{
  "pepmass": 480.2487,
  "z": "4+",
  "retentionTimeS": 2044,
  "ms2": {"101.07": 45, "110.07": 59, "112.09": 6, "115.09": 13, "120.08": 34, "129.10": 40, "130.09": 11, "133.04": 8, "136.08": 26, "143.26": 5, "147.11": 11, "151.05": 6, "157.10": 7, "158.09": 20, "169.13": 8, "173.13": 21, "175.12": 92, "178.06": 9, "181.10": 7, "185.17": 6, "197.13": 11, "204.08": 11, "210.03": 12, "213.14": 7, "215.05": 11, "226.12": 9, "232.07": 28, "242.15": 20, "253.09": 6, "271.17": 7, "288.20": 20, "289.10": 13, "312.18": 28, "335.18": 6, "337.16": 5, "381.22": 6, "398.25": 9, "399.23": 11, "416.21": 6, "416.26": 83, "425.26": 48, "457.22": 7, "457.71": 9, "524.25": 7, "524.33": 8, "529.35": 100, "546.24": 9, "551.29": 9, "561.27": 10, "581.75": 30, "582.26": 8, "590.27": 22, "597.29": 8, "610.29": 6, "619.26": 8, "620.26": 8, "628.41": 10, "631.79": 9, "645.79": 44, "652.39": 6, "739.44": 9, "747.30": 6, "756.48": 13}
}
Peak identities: 175.12 -> y1, 288.20 -> y2, 416.26 -> y3, 529.35 -> y4, 628.41 -> y5, 756.48 -> y6, 232.07 -> b2, 524.25 -> b9^2, 581.75 -> b10^2, 645.79 -> b11^2, 158.09 -> y1-17, 271.17 -> y2-17, 399.23 -> y3-17, 739.44 -> y6-17, 204.08 -> a2, 242.15 -> QL internal, 289.10 -> C(cam)Q internal, 101.07 -> immonium Q, 110.07 -> immonium H, 112.09 -> immonium R-17, 133.04 -> immonium C(cam)
Leading candidate: AC(cam)QLAHQHTDQVIQLR
P(correct): 0.99
Alternatives: none found
Modifications: carbamidomethylation on C2; Chemical formula: C80H132N28O25S; Theoretical neutral mass: 1916.9639 Da; Precursor mass error: +0.9 ppm; Intensity explained: 56%; Cleavages seen: 8 of 15; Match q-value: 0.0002; Neutral mass: 1916.966 Da

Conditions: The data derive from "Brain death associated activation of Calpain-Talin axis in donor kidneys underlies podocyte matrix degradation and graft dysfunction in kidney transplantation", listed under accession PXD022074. Taxon: Homo sapiens. Sample details: run type: fraction series; material: kidney cortex biopsy, pooled; fraction: gel slice 13. Protein cleavage by trypsin. Recorded on Q Exactive HF.